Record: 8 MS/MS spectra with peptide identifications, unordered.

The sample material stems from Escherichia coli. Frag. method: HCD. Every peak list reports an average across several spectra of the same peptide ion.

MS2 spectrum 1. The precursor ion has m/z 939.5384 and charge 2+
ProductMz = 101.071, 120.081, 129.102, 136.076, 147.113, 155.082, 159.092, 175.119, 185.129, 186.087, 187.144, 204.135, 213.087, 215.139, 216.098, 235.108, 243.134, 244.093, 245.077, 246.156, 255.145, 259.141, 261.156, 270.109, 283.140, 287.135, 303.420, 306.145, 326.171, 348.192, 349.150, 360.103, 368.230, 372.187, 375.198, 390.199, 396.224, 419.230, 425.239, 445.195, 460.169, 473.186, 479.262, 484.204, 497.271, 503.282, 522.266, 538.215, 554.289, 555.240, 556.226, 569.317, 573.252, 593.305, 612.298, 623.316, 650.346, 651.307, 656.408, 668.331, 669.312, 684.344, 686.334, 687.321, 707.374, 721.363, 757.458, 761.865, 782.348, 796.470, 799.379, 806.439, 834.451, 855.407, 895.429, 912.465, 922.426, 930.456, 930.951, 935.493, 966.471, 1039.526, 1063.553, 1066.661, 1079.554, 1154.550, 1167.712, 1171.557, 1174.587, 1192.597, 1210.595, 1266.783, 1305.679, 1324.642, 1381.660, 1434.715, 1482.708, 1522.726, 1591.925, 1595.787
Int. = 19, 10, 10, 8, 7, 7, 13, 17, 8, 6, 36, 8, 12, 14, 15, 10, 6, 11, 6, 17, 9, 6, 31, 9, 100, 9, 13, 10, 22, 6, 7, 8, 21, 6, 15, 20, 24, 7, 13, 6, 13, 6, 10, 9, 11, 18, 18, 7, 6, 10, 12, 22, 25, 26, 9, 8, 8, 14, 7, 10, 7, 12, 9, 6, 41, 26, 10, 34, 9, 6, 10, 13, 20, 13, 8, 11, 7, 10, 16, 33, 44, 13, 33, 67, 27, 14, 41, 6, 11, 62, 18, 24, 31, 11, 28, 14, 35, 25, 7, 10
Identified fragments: 175.119 (y_1) | 656.408 (y_6) | 757.458 (y_7) | 1066.661 (y_10) | 1167.712 (y_11) | 1266.783 (y_12) | 796.470 (y_15++) | 216.098 (b_3) | 287.135 (b_4) | 612.298 (b_7) | 259.141 (a_4)
Peptide candidates:
- SAGAPDIVTPLVTPALLSR, probability 0.90
Modified residues: none
Explained intensity: 13%
Bonds covered: 8 of 18

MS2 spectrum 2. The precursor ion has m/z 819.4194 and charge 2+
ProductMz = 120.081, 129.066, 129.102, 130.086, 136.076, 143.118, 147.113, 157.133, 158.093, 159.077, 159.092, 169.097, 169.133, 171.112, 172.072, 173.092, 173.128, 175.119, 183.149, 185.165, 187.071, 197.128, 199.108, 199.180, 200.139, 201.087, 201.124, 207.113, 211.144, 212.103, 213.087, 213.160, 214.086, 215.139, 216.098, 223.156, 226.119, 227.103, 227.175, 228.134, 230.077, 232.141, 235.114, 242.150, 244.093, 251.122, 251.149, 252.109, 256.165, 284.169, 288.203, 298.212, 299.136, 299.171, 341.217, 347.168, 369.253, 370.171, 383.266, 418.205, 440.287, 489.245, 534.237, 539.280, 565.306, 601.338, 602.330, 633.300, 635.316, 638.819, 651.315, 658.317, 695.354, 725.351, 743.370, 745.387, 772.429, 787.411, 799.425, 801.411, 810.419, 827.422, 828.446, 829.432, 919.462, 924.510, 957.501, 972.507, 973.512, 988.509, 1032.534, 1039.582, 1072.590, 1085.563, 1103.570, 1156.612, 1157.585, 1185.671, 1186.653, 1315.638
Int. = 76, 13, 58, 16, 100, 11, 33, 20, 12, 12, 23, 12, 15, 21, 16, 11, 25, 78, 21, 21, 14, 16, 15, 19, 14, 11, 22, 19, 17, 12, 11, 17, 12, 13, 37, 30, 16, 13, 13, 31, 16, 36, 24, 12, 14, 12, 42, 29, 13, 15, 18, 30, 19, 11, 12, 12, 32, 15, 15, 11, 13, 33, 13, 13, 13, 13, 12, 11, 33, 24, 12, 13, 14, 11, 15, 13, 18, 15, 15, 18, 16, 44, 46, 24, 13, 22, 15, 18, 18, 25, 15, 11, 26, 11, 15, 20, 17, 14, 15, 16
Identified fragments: 175.119 (y_1) | 232.141 (y_2) | 347.168 (y_3) | 418.205 (y_4) | 489.245 (y_5) | 602.330 (y_6) | 772.429 (y_8) | 919.462 (y_9) | 1032.534 (y_10) | 1103.570 (y_11) | 216.098 (b_2) | 158.093 (y_1-NH3) | 1039.582 (y_11-CH4SO) | 1186.653 (y_12-CH4SO) | 299.136 (b_3-H2O) | 370.171 (b_4-H2O) | 972.507 (b_10-CH4SO) | 787.411 (p-CH4SO++) | 810.419 (p-H2O++) | 244.093 (int. AN[+0.9840]G) | 256.165 (int. LAA) | 298.212 (int. LLA) | 369.253 (int. LLAA) | 120.081 (immonium F) | 973.512 (b_10-CH4SO iso1)
Peptide candidates:
- SQTAFALM[+15.9949]GLLAAN[+0.9840]GR, probability 0.99
Modified residues: oxidation on M8 and deamidation on N14
Explained intensity: 28%
Bonds covered: 11 of 15

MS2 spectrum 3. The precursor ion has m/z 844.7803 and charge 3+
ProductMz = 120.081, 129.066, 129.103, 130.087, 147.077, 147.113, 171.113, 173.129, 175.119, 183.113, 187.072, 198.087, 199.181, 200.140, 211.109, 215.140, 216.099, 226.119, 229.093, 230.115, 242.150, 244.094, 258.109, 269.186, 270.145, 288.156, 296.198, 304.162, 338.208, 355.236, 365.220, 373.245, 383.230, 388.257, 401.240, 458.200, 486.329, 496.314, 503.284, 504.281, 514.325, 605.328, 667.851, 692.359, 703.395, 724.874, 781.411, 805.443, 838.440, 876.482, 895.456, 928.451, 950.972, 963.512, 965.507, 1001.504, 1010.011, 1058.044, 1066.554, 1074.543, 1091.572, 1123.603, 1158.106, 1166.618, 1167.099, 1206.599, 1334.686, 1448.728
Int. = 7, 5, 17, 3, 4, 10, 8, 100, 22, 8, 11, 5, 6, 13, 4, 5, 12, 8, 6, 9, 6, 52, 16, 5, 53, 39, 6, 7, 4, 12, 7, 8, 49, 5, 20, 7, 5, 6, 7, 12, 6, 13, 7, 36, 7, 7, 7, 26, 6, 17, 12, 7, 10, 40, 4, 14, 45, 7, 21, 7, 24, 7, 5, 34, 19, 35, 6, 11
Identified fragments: 175.119 (y_1) | 304.162 (y_2) | 504.281 (y_4) | 605.328 (y_5) | 692.359 (y_6) | 805.443 (y_7) | 876.482 (y_8) | 963.512 (y_9) | 1091.572 (y_10) | 1206.599 (y_11) | 1334.686 (y_12) | 667.851 (y_12++) | 1448.728 (y_13) | 724.874 (y_13++) | 781.411 (y_14++) | 838.440 (y_15++) | 895.456 (y_16++) | 1010.011 (y_18++) | 1066.554 (y_19++) | 1166.618 (y_21++) | 288.156 (b_3) | 401.240 (b_4) | 514.325 (b_5) | 1074.543 (y_10-NH3) | 950.972 (y_17-NH3++) | 1001.504 (y_18-NH3++) | 1058.044 (y_19-NH3++) | 1158.106 (y_21-NH3++) | 183.113 (b_2-H2O) | 270.145 (b_3-H2O) | 383.230 (b_4-H2O) | 496.314 (b_5-H2O) | 173.129 (a_2) | 373.245 (a_4) | 486.329 (a_5) | 198.087 (int. QS-H2O) | 215.140 (int. IT) | 216.099 (int. QS) | 229.093 (int. NN) | 230.115 (int. TQ) | 244.094 (int. N[+0.9840]Q) | 458.200 (int. TQNN)
Peptide candidates:
- SLSLITQNNINKN[+0.9840]QSALSTSIER, probability 0.99
Modified residues: deamidation on N13
Explained intensity: 80%
Bonds covered: 19 of 22

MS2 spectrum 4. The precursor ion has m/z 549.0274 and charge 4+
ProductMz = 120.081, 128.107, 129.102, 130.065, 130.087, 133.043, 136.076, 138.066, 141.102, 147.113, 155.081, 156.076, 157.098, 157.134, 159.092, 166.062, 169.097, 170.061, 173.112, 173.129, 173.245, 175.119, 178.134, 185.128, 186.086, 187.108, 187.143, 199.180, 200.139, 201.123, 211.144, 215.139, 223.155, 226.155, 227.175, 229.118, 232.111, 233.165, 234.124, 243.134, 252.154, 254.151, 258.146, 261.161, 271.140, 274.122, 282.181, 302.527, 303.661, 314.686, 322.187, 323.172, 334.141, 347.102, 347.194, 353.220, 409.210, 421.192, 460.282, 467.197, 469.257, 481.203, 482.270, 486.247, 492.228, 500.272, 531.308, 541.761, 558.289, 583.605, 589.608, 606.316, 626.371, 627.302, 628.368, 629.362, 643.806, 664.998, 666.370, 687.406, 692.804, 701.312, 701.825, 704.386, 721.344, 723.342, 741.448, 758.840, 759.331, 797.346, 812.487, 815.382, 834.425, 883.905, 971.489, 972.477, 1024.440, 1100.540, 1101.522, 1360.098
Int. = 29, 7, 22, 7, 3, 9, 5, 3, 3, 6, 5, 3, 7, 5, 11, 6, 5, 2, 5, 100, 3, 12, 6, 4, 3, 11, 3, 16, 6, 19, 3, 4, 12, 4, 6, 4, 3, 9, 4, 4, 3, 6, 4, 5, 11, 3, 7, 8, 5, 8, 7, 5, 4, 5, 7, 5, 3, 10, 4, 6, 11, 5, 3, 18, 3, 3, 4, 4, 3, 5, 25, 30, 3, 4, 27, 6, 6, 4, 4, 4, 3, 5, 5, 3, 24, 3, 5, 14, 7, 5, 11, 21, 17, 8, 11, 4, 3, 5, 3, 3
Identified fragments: 175.119 (y_1) | 322.187 (y_2) | 469.257 (y_3) | 606.316 (y_4) | 303.661 (y_4++) | 721.344 (y_5) | 834.425 (y_6) | 971.489 (y_7) | 486.247 (y_7++) | 1100.540 (y_8) | 643.806 (y_9++) | 701.312 (y_10++) | 758.840 (y_11++) | 815.382 (y_12++) | 883.905 (y_13++) | 589.608 (y_13+++) | 627.302 (y_14+++) | 664.998 (y_15+++) | 201.123 (b_2) | 409.210 (y_6-NH3++) | 541.761 (y_8-H2O++) | 692.804 (y_10-NH3++) | 173.129 (a_2) | 199.180 (int. LL-CO) | 227.175 (int. LL) | 229.118 (int. LD) | 481.203 (int. HLDD) | 120.081 (immonium F) | 159.092 (immonium W) | 701.825 (y_10++ iso1) | 759.331 (y_11++ iso1) | 972.477 (y_7 iso1)
Peptide candidates:
- SLLLHLDDWEHLDHFFR, probability 0.99
Modified residues: none
Explained intensity: 54%
Bonds covered: 15 of 16

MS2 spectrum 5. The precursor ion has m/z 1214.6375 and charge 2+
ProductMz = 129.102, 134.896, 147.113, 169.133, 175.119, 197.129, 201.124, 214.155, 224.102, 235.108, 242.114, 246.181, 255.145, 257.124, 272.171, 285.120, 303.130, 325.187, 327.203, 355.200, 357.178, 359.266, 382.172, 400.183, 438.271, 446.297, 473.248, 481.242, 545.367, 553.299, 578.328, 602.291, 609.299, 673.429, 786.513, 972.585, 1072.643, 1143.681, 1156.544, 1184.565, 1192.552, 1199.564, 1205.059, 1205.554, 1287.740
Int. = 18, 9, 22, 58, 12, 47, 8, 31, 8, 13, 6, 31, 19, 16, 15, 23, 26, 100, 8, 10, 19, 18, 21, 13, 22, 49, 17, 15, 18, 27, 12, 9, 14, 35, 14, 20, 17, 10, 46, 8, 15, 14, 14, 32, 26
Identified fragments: 147.113 (y_1) | 246.181 (y_2) | 359.266 (y_3) | 446.297 (y_4) | 545.367 (y_5) | 673.429 (y_7) | 786.513 (y_8) | 1072.643 (y_11) | 1143.681 (y_12) | 1287.740 (y_14) | 303.130 (b_4) | 400.183 (b_5) | 129.102 (y_1-H2O) | 285.120 (b_4-H2O) | 382.172 (b_5-H2O) | 481.242 (b_6-H2O) | 609.299 (b_7-H2O) | 325.187 (int. PVQ) | 355.200 (int. GTPV) | 357.178 (int. QID) | 438.271 (int. PVQI) | 553.299 (int. PVQID)
Peptide candidates:
- SGGTPVQIDNTAGSATANLGAVSLVK, probability 0.90
Modified residues: none
Explained intensity: 56%
Bonds covered: 12 of 25

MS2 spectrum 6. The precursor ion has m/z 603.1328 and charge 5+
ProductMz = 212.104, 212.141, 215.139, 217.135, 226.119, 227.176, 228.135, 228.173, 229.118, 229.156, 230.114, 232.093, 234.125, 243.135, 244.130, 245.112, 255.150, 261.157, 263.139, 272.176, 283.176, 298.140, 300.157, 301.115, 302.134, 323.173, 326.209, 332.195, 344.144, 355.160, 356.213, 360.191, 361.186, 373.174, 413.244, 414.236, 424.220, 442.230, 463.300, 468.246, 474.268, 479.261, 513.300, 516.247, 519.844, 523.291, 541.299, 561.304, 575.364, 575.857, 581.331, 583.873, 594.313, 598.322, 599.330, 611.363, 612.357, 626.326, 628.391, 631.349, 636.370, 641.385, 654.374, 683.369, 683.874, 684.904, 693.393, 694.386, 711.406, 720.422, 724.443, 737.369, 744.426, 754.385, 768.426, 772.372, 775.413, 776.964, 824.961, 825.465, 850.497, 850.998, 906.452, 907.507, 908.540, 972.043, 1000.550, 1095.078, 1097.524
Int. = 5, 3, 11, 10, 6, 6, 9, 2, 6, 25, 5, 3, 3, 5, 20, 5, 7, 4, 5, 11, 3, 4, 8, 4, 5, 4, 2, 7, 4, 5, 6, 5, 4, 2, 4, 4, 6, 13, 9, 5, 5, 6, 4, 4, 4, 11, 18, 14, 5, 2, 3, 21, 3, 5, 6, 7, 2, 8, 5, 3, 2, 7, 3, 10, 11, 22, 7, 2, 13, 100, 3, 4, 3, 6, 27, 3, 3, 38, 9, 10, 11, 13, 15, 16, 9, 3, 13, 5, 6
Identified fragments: 628.391 (y_5) | 463.300 (y_8++) | 519.844 (y_9++) | 583.873 (y_10++) | 641.385 (y_11++) | 684.904 (y_12++) | 720.422 (y_13++) | 776.964 (y_14++) | 850.497 (y_15++) | 972.043 (y_17++) | 1000.550 (y_18++) | 232.093 (b_3) | 442.230 (b_5) | 541.299 (b_6) | 654.374 (b_7) | 711.406 (b_8) | 611.363 (y_5-NH3) | 724.443 (y_6-NH3) | 575.364 (y_10-NH3++) | 424.220 (b_5-H2O) | 523.291 (b_6-H2O) | 636.370 (b_7-H2O) | 693.393 (b_8-H2O) | 414.236 (a_5) | 513.300 (a_6) | 227.176 (int. LL) | 228.135 (int. GLG) | 261.157 (int. FI) | 301.115 (int. GEN) | 332.195 (int. FIA) | 575.857 (y_10-NH3++ iso1) | 612.357 (y_5-NH3 iso1) | 694.386 (b_8-H2O iso1) | 850.998 (y_15++ iso1)
Peptide candidates:
- SGSPLVIGLGMGENFIASDQLALLPVTRR, probability 0.99
Modified residues: none
Explained intensity: 50%
Bonds covered: 16 of 28

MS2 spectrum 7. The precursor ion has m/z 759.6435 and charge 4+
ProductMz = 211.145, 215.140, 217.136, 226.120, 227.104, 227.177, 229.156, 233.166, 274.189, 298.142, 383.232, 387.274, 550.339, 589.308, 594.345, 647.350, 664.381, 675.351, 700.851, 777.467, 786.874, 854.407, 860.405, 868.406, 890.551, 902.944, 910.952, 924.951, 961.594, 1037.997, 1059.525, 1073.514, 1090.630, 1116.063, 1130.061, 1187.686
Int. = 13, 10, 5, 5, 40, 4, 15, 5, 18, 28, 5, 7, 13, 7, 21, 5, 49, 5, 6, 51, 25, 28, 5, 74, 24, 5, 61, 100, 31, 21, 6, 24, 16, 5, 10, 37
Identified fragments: 274.189 (y_2) | 387.274 (y_3) | 550.339 (y_4) | 664.381 (y_5) | 777.467 (y_6) | 890.551 (y_7) | 961.594 (y_8) | 1090.630 (y_9) | 1187.686 (y_10) | 594.345 (y_10++) | 700.851 (b_12++) | 786.874 (b_14++) | 868.406 (b_15++) | 924.951 (b_16++) | 1037.997 (b_18++) | 1073.514 (b_19++) | 1130.061 (b_20++) | 647.350 (y_5-NH3) | 211.145 (int. LP) | 227.104 (int. PE) | 227.177 (int. LL) | 298.142 (int. PEA)
Peptide candidates:
- RHGAVSVMQYRDDGYLPEALLNYLVR, probability 0.90
Modified residues: none
Explained intensity: 79%
Bonds covered: 12 of 25

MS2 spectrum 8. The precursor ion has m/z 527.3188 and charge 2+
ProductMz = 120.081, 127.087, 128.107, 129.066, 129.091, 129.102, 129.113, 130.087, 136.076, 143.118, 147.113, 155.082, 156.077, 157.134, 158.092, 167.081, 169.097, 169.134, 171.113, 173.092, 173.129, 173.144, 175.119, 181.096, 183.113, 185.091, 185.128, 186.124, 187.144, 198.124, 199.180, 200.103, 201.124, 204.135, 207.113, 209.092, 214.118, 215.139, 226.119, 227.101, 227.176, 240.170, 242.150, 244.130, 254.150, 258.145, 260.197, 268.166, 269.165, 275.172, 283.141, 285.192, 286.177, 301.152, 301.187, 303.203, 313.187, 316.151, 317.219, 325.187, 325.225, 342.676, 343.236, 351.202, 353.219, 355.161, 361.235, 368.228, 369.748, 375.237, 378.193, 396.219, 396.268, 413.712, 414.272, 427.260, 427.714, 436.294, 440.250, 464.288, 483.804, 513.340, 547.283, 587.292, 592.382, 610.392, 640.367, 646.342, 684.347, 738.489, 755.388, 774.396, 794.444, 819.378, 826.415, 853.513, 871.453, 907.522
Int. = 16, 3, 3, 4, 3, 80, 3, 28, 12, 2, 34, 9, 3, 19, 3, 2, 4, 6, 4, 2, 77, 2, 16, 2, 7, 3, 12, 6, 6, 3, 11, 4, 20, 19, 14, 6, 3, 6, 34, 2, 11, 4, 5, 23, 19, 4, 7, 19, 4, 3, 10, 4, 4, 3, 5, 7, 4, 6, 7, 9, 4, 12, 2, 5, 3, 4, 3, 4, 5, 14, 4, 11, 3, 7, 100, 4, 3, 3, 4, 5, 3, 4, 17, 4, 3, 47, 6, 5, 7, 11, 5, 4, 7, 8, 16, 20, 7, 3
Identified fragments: 147.113 (y_1) | 260.197 (y_2) | 317.219 (y_3) | 414.272 (y_4) | 513.340 (y_5) | 610.392 (y_6) | 738.489 (y_7) | 369.748 (y_7++) | 853.513 (y_8) | 427.260 (y_8++) | 483.804 (y_9++) | 201.124 (b_2) | 316.151 (b_3) | 640.367 (b_6) | 794.444 (b_8) | 907.522 (b_9) | 129.102 (y_1-H2O) | 130.087 (y_1-NH3) | 396.268 (y_4-H2O) | 361.235 (y_7-NH3++) | 183.113 (b_2-H2O) | 173.129 (a_2) | 254.150 (int. VPG) | 268.166 (int. PGL) | 325.225 (int. KPV) | 351.202 (int. PVPG) | 440.250 (int. DKPV) | 464.288 (int. PVPGL) | 269.165 (int. PGL iso1)
Peptide candidates:
- SLDKPVPGLK, probability 0.99
Modified residues: none
Explained intensity: 53%
Bonds covered: 9 of 9